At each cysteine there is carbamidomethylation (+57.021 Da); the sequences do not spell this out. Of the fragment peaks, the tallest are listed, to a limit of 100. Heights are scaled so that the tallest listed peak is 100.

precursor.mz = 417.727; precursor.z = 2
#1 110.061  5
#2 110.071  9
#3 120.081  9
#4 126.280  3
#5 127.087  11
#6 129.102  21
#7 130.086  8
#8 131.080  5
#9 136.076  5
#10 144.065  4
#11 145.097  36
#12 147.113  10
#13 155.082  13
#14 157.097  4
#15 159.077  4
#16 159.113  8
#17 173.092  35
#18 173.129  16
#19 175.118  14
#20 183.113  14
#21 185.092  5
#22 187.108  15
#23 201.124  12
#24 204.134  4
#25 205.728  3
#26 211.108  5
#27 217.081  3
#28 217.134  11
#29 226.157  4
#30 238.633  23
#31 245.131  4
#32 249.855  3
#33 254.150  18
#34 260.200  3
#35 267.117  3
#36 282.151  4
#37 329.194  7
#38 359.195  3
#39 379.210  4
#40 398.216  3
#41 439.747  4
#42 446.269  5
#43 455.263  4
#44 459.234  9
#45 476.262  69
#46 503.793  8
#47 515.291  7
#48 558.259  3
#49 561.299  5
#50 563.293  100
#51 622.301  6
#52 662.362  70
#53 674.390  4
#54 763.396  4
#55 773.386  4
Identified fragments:
* 379.210 = y3 +GRF
* 476.262 = y4 +P
* 238.633 = y4++
* 563.293 = y5 +S
* 282.151 = y5++
* 662.362 = y6 +V
* 173.092 = b2 +AT
* 359.195 = b4 +VS
* 459.234 = y4-NH3
* 155.082 = b2-H2O
* 254.150 = b3-H2O
* 145.097 = a2
* 157.097 = SP-CO internal
* 159.113 = VS-CO internal
* 173.129 = TV-CO internal
* 183.113 = TV-H2O internal
* 185.092 = SP internal
* 187.108 = VS internal
* 201.124 = TV internal
* 398.216 = SPGR internal
* 120.081 = Imm-F
Peptide: ATVSPGRF
Match probability: 99%
Modifications: none
Monoisotopic mass: 833.4396 Da
Bonds covered: 4 of 7
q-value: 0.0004
From protein: Transmembrane protein 177 (Tmem177, Q8BPE4)
Protein positions: 304-311
Neutral mass: 833.439 Da
Stretches of unproven order: A1-T2, G6-F8

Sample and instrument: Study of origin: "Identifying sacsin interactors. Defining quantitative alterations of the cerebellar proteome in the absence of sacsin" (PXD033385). The study covers Homo sapiens and Mus musculus. Sample details: strain: C57BL/6; material: cerebellum; genotype: wild type; extract: whole tissue lysate (8 M urea); method: Orbitrap Exploris 480. Digestion: trypsin. Fragmentation by HCD.